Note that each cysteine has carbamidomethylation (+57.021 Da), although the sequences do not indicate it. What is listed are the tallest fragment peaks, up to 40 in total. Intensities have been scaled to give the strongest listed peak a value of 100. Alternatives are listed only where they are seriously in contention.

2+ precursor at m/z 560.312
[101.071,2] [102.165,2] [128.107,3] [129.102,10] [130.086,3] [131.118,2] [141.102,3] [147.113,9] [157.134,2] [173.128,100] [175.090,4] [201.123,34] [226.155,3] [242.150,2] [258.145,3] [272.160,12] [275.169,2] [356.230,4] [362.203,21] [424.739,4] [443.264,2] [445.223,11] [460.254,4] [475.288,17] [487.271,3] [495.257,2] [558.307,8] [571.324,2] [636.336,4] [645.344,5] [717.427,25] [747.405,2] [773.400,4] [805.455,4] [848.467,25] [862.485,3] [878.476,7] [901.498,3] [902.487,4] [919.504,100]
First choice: TVAMK[GG]ISQK
Posterior probability: 0.99
Competing matches: nothing close
Modified residues: a diglycine remnant of ubiquitin on K5
Chemical formula: C47H86N14O15S
Calculated mass: 1118.6118 Da
Cleavages seen: 7 of 8
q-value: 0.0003
From protein: Aldehyde dehydrogenase 1A1 (Aldh1a1, P24549)
Location: 491-499
Observed mass: 1118.609 Da
Peak labels: 101.071 Imm-Q, 129.102 y(1)-H2O, 130.086 y(1)-NH3, 147.113 y(1), 173.128 a(2), 201.123 b(2), 258.145 y(2)-NH3, 272.160 b(3), 275.169 y(2), 356.230 int. K[GG]I, 362.203 y(3), 424.739 y(6)²⁺, 443.264 int. K[GG]IS, 445.223 int. AMK[GG], 460.254 y(7)²⁺, 475.288 y(4), 487.271 int. MK[GG]I, 558.307 int. AMK[GG]I, 571.324 int. K[GG]ISQ, 645.344 b(5), 717.427 y(5), 848.467 y(6), 901.498 y(7)-H2O, 902.487 y(7)-NH3, 919.504 y(7)

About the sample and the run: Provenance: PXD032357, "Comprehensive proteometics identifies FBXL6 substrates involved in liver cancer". The sample was obtained from Mus musculus. Conditions of this sample: material: liver tissue; health: hepatocellular carcinoma. Protein cleavage by trypsin. Data were collected with HCD fragmentation on Orbitrap Fusion.